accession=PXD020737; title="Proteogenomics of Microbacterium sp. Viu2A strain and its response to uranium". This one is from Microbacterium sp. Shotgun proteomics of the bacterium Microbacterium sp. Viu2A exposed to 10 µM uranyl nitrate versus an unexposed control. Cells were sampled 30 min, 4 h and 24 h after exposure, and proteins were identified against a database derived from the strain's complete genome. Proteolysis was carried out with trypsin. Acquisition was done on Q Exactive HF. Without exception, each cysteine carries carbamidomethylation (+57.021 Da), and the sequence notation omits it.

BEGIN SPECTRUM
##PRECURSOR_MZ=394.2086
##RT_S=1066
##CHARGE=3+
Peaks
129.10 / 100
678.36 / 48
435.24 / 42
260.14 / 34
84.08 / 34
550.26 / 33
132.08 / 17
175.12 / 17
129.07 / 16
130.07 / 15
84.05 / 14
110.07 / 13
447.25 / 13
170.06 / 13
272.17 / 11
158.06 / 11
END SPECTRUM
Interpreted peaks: 175.12: y1; 272.17: y2; 435.24: y3; 550.26: y4; 678.36: y5; 447.25: y7 2+; 260.14: a2; 84.08: imm(K-NH3)
Proposed sequence: TWSKKDYPR (99%)
Precursor mass error: +0.3 ppm
Backbone bonds with an ion: 6 of 8
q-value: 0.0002
Observed mass: 1179.604 Da
Residues the ladder does not order: T1-W2, S3-K4